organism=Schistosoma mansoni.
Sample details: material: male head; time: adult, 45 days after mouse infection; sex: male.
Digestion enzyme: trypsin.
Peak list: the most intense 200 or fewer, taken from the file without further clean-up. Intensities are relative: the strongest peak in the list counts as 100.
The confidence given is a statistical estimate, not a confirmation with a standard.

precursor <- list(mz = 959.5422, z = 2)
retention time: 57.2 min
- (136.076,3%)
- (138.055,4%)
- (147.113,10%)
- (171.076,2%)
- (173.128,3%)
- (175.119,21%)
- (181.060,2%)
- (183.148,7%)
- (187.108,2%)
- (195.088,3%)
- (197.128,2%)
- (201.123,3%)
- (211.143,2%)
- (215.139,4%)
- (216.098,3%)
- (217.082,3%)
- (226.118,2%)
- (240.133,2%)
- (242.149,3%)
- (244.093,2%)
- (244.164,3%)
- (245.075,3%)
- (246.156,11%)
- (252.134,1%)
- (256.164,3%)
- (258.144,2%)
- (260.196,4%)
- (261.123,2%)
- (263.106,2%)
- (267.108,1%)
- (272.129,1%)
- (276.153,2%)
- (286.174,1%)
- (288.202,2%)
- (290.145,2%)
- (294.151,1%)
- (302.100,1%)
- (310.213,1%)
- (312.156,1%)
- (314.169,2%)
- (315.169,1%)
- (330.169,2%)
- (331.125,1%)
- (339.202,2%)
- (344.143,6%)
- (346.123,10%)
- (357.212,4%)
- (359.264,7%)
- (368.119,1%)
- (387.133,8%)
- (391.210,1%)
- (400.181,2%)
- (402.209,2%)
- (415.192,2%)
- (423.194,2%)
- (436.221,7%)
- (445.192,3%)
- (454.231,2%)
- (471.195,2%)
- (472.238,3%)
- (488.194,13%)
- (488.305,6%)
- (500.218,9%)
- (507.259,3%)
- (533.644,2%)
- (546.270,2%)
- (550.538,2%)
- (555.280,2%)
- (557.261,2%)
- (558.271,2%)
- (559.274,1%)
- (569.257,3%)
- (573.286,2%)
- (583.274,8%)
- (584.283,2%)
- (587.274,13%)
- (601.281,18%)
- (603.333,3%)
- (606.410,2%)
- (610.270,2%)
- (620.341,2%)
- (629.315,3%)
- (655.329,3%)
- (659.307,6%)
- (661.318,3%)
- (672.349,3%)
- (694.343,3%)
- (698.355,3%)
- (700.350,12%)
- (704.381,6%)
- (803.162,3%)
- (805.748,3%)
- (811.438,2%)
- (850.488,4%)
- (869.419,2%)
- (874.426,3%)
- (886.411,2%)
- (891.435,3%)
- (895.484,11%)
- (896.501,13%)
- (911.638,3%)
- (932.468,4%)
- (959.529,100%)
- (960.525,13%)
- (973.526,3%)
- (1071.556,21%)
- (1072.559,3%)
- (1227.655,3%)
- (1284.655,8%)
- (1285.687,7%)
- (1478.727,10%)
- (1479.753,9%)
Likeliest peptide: KVLVGHGGVPYIVTHDAR
How sure: 0.90
Mods: none
Chemical formula: C87H140N26O23
Cleavages seen: 9 of 17
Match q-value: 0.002
Explained peaks: 136.076 is imm. Y, 175.119 is y1, 211.143 is b2-NH3, 246.156 is y2, 698.355 is y6, 811.438 is y7, 895.484 is y17++, 959.529 is parent++, 1071.556 is y9, 1072.559 is y9 isotope, 1227.655 is y11, 1284.655 is y12, 1478.727 is y14